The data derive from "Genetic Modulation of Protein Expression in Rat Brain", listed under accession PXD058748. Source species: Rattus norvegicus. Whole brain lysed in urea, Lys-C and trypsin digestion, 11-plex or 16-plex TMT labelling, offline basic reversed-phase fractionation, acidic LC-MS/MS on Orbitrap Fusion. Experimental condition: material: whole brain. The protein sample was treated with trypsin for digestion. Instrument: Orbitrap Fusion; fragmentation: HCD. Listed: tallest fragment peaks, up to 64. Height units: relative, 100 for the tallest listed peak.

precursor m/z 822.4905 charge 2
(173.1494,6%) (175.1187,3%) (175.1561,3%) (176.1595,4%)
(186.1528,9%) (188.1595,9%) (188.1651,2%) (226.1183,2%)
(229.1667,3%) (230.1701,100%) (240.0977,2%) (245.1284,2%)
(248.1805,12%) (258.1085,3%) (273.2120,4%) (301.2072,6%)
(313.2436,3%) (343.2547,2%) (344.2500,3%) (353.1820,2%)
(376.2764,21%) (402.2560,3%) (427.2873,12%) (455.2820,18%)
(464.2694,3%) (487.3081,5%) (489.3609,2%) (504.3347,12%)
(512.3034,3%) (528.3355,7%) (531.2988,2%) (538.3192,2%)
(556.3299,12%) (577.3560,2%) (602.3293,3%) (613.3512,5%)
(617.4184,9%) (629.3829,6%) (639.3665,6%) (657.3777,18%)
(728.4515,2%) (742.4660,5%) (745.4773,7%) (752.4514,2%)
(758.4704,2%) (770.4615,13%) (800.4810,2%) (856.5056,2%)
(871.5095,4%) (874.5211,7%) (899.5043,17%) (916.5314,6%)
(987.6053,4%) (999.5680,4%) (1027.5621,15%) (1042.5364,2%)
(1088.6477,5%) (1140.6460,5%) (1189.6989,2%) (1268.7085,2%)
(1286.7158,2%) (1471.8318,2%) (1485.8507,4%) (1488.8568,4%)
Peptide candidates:
* (+229.16)-PQTTLEQLQK(+229.16): high
Formula: C67[13C]8H128N16[15N]2O22; Calculated monoisotopic mass: 1642.9660 Da; Mass error: +0.3 ppm; Matched intensity: 73%; Measured neutral mass: 1642.966 Da; Residues whose order the peaks leave open: P1-Q2
Interpreted peaks: 230.1701 = tag ion; 240.0977 = int(EQ-18); 258.1085 = int(EQ); 376.2764 = y1; 427.2873 = a2; 455.2820 = b2; 487.3081 = y2-17; 504.3347 = y2; 528.3355 = a3; 538.3192 = b3-18; 556.3299 = b3; 617.4184 = y3; 629.3829 = a4; 639.3665 = b4-18; 657.3777 = b4; 728.4515 = y4-17; 742.4660 = a5; 745.4773 = y4; 752.4514 = b5-18; 770.4615 = b5; 856.5056 = y5-18; 871.5095 = a6; 874.5211 = y5; 899.5043 = b6; 987.6053 = y6; 999.5680 = a7; 1027.5621 = b7; 1088.6477 = y7; 1140.6460 = b8; 1189.6989 = y8; 1268.7085 = b9